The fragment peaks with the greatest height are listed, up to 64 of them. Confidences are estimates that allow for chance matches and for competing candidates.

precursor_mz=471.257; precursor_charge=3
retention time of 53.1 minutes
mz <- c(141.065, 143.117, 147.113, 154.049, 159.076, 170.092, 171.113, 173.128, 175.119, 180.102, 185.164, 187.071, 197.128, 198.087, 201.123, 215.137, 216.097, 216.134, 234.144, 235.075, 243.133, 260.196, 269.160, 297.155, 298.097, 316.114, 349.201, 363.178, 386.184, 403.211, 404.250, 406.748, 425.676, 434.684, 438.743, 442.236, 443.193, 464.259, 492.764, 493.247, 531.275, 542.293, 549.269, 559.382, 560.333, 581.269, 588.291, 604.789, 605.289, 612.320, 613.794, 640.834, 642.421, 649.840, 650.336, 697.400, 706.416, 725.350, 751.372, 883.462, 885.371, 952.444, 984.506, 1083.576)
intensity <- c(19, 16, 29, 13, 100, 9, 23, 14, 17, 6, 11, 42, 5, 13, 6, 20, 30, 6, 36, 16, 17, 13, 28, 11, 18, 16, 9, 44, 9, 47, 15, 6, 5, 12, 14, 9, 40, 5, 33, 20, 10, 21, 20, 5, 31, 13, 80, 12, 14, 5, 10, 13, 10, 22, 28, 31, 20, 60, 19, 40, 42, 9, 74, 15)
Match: LGGTVTGEHGVGISK [99%]
Modifications: none | Calculated mass: 1410.7467 Da | Share of listed intensity explained: 35% | Backbone bonds with an ion: 10 of 14 | Precursor neutral mass: 1410.749 Da
Peak identities:
- 143.117: a2+
- 147.113: y1+
- 171.113: b2+
- 198.087: GGT-H2O internal
- 216.097: GGT internal
- 216.134: y2-H2O+
- 234.144: y2+
- 349.201: y7++
- 404.250: y4+
- 442.236: y9++
- 492.764: y10++
- 542.293: y11++
- 560.333: y6+
- 612.320: y13-H2O++
- 640.834: y14-H2O++
- 649.840: y14++
- 650.336: y14++ isotope
- 697.400: y7+
- 883.462: y9+
- 984.506: y10+
- 1083.576: y11+

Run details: Sample details: organism: Methanomassiliicoccus luminyensis; strain: DSM 25720; material: cells; extract: whole cell extract; time: 10 days growth. The peptides result from digestion with trypsin. Acquisition details: instrument Q Exactive, fragmentation HCD.